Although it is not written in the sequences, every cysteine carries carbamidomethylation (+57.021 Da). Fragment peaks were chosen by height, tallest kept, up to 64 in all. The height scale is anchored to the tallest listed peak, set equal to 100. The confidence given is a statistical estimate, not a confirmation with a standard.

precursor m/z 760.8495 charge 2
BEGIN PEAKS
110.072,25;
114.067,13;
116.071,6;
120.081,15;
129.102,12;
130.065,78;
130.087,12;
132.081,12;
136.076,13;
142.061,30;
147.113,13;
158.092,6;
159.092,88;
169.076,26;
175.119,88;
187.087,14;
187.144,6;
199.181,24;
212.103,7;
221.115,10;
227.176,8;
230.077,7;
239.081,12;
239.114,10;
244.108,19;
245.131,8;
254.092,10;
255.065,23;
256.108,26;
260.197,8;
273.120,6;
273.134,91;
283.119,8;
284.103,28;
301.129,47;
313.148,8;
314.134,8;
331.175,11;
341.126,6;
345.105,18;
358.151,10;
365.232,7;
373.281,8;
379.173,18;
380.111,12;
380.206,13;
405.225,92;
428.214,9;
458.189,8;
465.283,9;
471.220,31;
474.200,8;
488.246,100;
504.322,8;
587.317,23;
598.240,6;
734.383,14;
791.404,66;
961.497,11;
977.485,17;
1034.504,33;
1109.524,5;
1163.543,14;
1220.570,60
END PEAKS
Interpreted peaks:
175.12  y(1)
488.25  y(4)
587.32  y(5)
734.38  y(6)
791.40  y(7)
977.49  y(8)
1034.50  y(9)
1163.54  y(10)
1220.57  y(11)
301.13  b(2)
358.15  b(3)
158.09  y(1)-NH3
273.12  y(2)-NH3
471.22  y(4)-NH3
283.12  b(2)-H2O
284.10  b(2)-NH3
341.13  b(3)-NH3
273.13  a(2)
244.11  int. WG
314.13  int. PTD
120.08  imm F
159.09  imm W
Peptide: NWGEGWGFVPTDR (prob. 99%)
PTMs: none
Formula: C70H93N19O20
Mass error: +0.0 ppm
Matched intensity: 54%
Bonds covered: 9 of 12
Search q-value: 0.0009

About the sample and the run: Species: Rattus norvegicus. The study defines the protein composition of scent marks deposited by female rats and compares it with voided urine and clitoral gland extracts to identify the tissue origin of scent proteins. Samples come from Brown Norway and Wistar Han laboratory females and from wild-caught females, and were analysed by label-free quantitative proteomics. Recorded for this sample: method: nanoLC-MS/MS, data-dependent acquisition, label-free. Proteolytic enzyme: trypsin.